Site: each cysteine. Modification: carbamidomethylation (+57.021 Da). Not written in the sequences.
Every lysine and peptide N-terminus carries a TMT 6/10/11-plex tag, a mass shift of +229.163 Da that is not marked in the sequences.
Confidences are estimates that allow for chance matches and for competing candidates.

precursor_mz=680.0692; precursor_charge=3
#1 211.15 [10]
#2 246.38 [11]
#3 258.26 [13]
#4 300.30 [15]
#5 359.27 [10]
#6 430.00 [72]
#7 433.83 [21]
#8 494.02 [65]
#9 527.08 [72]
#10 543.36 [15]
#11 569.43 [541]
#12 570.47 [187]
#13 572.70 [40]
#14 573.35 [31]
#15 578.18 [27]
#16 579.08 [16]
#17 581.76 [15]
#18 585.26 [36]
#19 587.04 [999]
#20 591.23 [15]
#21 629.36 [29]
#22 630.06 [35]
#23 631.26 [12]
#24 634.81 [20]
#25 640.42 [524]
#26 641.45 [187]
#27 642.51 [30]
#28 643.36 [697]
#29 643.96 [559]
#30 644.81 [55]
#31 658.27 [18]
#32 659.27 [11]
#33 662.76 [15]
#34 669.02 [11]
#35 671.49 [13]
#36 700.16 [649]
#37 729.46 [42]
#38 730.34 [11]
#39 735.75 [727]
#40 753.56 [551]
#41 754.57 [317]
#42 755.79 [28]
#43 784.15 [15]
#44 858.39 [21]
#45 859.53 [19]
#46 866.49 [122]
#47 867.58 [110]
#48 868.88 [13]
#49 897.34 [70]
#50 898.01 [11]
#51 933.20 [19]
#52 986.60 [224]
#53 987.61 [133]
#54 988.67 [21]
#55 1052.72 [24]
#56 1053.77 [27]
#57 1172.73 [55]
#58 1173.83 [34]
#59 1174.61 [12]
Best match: VTLDAEQWILAPLLAR (near certain, 99%)
Modifications: only the fixed ones; Mass error: +1.6 ppm; Explained intensity: 81%; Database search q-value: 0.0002; Precursor neutral mass: 2037.186 Da
Matched peaks:
#1 211.15 [10] (unassigned)
#2 246.38 [11] (unassigned)
#3 258.26 [13] (unassigned)
#4 300.30 [15] (unassigned)
#5 359.27 [10] (unassigned)
#6 430.00 [72] (unassigned)
#7 433.83 [21] (y8++)
#8 494.02 [65] (unassigned)
#9 527.08 [72] (y9++)
#10 543.36 [15] (unassigned)
#11 569.43 [541] (y5+)
#12 570.47 [187] (y5+ iso1)
#13 572.70 [40] (unassigned)
#14 573.35 [31] (unassigned)
#15 578.18 [27] (unassigned)
#16 579.08 [16] (unassigned)
#17 581.76 [15] (unassigned)
#18 585.26 [36] (unassigned)
#19 587.04 [999] (b8++)
#20 591.23 [15] (unassigned)
#21 629.36 [29] (unassigned)
#22 630.06 [35] (unassigned)
#23 631.26 [12] (unassigned)
#24 634.81 [20] (unassigned)
#25 640.42 [524] (y6+)
#26 641.45 [187] (y6+ iso1)
#27 642.51 [30] (unassigned)
#28 643.36 [697] (b9++)
#29 643.96 [559] (unassigned)
#30 644.81 [55] (unassigned)
#31 658.27 [18] (unassigned)
#32 659.27 [11] (unassigned)
#33 662.76 [15] (unassigned)
#34 669.02 [11] (unassigned)
#35 671.49 [13] (unassigned)
#36 700.16 [649] (b10++)
#37 729.46 [42] (b5+)
#38 730.34 [11] (b5+ iso1)
#39 735.75 [727] (b11++)
#40 753.56 [551] (y7+)
#41 754.57 [317] (y7+ iso1)
#42 755.79 [28] (unassigned)
#43 784.15 [15] (unassigned)
#44 858.39 [21] (b6+)
#45 859.53 [19] (unassigned)
#46 866.49 [122] (y8+)
#47 867.58 [110] (unassigned)
#48 868.88 [13] (unassigned)
#49 897.34 [70] (b14++)
#50 898.01 [11] (unassigned)
#51 933.20 [19] (unassigned)
#52 986.60 [224] (b7+)
#53 987.61 [133] (b7+ iso1)
#54 988.67 [21] (unassigned)
#55 1052.72 [24] (y9+)
#56 1053.77 [27] (unassigned)
#57 1172.73 [55] (b8+)
#58 1173.83 [34] (b8+ iso1)
#59 1174.61 [12] (unassigned)

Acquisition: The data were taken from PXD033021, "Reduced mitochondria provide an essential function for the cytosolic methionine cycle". Origin (species): Paratrimastix pyriformis. Experimental condition: material: cells; tmt channels: differential centrifugation subcellular fractions (LOPIT). Proteolytic enzyme: trypsin. These are CID spectra acquired on Orbitrap Fusion. Fragment m/z values are accurate only to about 0.5.